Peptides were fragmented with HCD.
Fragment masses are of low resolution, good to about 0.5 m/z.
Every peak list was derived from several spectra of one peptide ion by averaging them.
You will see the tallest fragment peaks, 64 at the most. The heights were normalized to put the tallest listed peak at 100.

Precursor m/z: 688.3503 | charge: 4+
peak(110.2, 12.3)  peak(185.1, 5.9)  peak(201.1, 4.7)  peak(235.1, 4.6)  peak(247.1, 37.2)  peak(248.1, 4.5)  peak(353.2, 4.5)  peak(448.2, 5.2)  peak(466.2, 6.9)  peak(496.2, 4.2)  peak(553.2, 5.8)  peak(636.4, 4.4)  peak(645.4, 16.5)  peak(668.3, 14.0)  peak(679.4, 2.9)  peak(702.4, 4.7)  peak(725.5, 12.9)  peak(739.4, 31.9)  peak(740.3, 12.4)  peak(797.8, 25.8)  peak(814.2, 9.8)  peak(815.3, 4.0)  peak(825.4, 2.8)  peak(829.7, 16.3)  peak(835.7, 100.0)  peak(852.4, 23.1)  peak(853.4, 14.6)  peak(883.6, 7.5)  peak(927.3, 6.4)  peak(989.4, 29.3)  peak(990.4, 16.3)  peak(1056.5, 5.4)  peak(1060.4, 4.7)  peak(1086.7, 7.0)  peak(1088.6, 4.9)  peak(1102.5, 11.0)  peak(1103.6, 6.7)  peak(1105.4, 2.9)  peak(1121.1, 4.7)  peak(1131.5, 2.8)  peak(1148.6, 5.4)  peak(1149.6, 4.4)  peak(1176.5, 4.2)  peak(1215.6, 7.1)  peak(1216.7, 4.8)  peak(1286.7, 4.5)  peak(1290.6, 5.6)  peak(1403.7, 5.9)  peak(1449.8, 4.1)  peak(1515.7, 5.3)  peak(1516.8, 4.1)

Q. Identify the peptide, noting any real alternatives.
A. FVLSAGHGC(cam)MLQYALLHLAGYDSVK
Confidence: very strong

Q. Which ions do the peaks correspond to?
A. 247.1 (b2), 448.2 (y4), 668.3 (y6), 725.5 (y13^2), 739.4 (y7), 740.3 (y7 iso1), 797.8 (y22^3), 825.4 (b15^2), 835.7 (b23^3 or y23^3), 852.4 (y8), 853.4 (y8 iso1), 989.4 (y9), 990.4 (y9 iso1), 1060.4 (b10), 1088.6 (y19^2), 1102.5 (y10), 1103.6 (y10 iso1), 1215.6 (y11), 1216.7 (y11 iso1), 1286.7 (y12), 1449.8 (y13)

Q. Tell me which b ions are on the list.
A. b2, b10 and b15.

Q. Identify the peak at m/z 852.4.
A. The ion at m/z 852.4 is y8, corresponding to the last 8 residues (LAGYDSVK), charge 1+.

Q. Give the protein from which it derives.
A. Transketolase, chloroplastic (Q7SIC9), residues 72 to 96.

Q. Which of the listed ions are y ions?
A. y4, y6, y7, y8, y9, y10, y11, y12, y13, y19 and y22.